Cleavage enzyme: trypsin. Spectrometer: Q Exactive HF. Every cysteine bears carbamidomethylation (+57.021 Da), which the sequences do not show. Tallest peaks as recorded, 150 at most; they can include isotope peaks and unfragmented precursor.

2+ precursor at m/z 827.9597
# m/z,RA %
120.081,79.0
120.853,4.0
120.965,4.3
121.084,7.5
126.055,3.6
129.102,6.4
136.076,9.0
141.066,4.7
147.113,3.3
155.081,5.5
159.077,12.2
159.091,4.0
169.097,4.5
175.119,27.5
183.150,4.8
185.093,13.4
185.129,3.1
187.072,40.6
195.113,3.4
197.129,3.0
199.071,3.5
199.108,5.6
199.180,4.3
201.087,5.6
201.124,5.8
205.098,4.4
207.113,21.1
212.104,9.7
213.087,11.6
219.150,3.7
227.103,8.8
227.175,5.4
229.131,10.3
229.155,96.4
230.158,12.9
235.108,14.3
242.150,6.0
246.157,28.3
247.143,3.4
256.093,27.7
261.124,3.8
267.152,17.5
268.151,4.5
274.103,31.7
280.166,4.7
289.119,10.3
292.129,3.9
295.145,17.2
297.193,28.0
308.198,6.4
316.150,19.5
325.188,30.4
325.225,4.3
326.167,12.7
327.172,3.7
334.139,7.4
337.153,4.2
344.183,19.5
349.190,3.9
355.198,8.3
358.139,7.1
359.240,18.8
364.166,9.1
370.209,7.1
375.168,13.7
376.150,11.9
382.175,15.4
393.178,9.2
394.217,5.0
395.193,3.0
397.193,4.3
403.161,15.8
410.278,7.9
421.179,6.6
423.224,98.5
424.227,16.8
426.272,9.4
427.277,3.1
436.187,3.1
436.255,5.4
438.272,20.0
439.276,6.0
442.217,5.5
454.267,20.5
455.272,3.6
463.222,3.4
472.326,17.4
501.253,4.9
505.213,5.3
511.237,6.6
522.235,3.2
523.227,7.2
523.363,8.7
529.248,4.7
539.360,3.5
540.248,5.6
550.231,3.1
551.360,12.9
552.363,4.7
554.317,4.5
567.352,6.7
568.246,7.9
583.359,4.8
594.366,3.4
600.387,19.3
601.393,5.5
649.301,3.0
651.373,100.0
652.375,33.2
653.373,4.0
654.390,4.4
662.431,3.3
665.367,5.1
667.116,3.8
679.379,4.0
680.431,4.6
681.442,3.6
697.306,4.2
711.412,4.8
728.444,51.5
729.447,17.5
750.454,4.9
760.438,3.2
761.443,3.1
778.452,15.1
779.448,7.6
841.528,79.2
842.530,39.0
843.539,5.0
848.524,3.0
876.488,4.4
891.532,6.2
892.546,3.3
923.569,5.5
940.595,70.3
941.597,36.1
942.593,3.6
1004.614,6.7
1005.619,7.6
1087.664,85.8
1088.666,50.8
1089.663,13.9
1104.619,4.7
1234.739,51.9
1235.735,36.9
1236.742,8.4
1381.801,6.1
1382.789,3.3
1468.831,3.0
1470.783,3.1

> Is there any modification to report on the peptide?
The answer is no.

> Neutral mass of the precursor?
1653.905 Da, where the mass equals 2 times (m/z − 1.00728).

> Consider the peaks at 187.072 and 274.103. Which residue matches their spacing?
The spacing comes out at 87.031. That corresponds to serine (S), residue mass 87.032.

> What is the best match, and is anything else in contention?
GESFFFVLQQLLAR (prob. 99%)

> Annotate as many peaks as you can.
* 120.081 = immonium F
* 121.084 = immonium F 13C
* 159.077 = a2
* 175.119 = y1
* 185.129 = int(LA)
* 187.072 = b2
* 199.180 = int(LL-CO)
* 207.113 = int(SF-CO)
* 219.150 = int(FV-CO)
* 227.175 = int(LL)
* 229.131 = y2-NH3
* 235.108 = int(SF)
* 242.150 = int(LQ)
* 246.157 = y2
* 247.143 = int(FV)
* 256.093 = b3-H2O
* 267.152 = int(FF-CO)
* 274.103 = b3
* 295.145 = int(FF)
* 359.240 = y3
* 364.166 = int(SFF-H2O)
* 370.209 = int(LQQ)
* 382.175 = int(SFF)
* 394.217 = int(FFV)
* 403.161 = b4-H2O
* 426.272 = int(QLLA)
* 427.277 = int(QLLA) 13C
* 442.217 = int(FFF)
* 472.326 = y4
* 529.248 = int(SFFF)
* 540.248 = a5
* 550.231 = b5-H2O
* 568.246 = b5
* 583.359 = y5-NH3
* 600.387 = y5
* 601.393 = y5 13C
* 697.306 = b6-H2O
* 711.412 = y6-NH3
* 728.444 = y6
* 729.447 = y6 13C
* 841.528 = y7
* 842.530 = y7 13C
* 843.539 = y7 13C2
* 923.569 = y8-NH3
* 940.595 = y8
* 941.597 = y8 13C
* 942.593 = y8 13C2
* 1087.664 = y9
* 1088.666 = y9 13C
* 1089.663 = y9 13C2
* 1234.739 = y10
* 1235.735 = y10 13C
* 1236.742 = y10 13C2
* 1381.801 = y11
* 1468.831 = y12

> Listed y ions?
y1, y2, y3, y4, y5, y6, y7, y8, y9, y10, y11 and y12.

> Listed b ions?
b2, b3 and b5.

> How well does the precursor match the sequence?
Calculated m/z 827.9512 implies an error of +10.2 ppm.